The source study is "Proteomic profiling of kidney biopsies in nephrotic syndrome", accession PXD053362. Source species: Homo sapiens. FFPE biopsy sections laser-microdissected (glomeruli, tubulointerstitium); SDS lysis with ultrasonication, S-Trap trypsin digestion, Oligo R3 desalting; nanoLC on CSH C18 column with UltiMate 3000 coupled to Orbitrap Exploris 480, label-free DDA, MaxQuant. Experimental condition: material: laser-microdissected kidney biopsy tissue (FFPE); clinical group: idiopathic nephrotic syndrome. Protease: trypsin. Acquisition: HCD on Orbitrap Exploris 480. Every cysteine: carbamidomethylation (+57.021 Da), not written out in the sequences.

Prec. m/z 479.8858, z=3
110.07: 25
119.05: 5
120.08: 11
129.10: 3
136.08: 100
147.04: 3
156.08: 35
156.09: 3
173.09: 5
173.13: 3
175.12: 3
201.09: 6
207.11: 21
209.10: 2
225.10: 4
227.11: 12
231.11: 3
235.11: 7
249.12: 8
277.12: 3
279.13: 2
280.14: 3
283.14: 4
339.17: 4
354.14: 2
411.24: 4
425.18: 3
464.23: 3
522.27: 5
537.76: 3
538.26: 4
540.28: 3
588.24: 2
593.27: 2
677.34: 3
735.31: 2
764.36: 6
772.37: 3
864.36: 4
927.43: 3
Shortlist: {"YAEFYSHEAIAH": 0.99}
Formula: C67H88N16O20 | Intensity explained: 85% | Source protein: Arachidonate 12-lipoxygenase, 12R-type (ALOX12B, O75342) | Residues: 387-398 | Species: Homo sapiens | Observed mass: 1436.636 Da | Cleavage: one end was not made by the enzyme | Order not fixed by the main ion series: Y1-A2, A9-I10
Peak annotations:
  110.07 Imm-H
  120.08 Imm-F
  136.08 Imm-Y
  156.08 y1
  173.09 internal AE-CO
  201.09 internal AE
  207.11 a2
  209.10 y2-H2O
  225.10 internal SH
  227.11 y2
  235.11 b2
  249.12 internal EF-CO
  277.12 internal EF
  339.17 y6(2+)
  354.14 internal SHE
  411.24 y4
  425.18 internal SHEA
  464.23 y8(2+)
  522.27 y5-H2O
  537.76 y9(2+)
  540.28 y5
  593.27 y10-H2O(2+)
  677.34 y6
  764.36 y7
  927.43 y8